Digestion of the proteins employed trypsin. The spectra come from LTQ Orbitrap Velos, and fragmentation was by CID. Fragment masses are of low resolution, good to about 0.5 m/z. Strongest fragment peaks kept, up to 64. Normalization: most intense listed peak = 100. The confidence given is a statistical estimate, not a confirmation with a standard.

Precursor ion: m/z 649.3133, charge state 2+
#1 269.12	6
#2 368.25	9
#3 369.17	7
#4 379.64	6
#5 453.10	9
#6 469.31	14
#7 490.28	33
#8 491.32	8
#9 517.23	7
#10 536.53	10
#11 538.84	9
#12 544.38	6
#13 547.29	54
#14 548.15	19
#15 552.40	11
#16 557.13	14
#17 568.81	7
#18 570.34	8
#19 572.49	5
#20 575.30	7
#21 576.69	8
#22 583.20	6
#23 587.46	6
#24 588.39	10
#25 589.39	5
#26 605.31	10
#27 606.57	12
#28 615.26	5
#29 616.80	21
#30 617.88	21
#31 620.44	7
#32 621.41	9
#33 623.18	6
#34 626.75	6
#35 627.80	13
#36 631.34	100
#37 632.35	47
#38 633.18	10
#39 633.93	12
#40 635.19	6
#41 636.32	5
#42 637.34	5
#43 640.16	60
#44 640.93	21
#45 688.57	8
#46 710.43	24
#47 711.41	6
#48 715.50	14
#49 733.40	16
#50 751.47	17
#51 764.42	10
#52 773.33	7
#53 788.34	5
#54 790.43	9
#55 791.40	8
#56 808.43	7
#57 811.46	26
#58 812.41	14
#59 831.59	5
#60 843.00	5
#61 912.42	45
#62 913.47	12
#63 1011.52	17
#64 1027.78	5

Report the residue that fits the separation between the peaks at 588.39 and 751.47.
Subtraction gives 163.08, which matches the residue mass of tyrosine (Y) (163.06).

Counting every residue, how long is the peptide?
It has 12 residues.

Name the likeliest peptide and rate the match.
GQTVTTYGPAM[+15.9949]R (0.99)

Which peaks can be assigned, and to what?
b3-18 = 269.12, b4-18 = 368.25, b5-18 = 469.31, y4 = 490.28, y4 M+1 = 491.32, y5 = 547.29, y5 M+1 = 548.15, b6-18 = 570.34, b6 = 588.39, b6 M+1 = 589.39, parent-18(2+) = 640.16, y6 = 710.43, y6 M+1 = 711.41, b7-18 = 733.40, b7 = 751.47, b8-18 = 790.43, b8 = 808.43, y7 = 811.46, y7 M+1 = 812.41, y8 = 912.42, y8 M+1 = 913.47, y9 = 1011.52

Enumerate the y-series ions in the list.
y4, y5, y6, y7, y8 and y9.

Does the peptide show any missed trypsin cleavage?
Count: 0.

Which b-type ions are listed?
b6, b7 and b8.

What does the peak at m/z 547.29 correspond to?
What appears at m/z 547.29 is y5, namely the last 5 residues (GPAMR), charge 1+.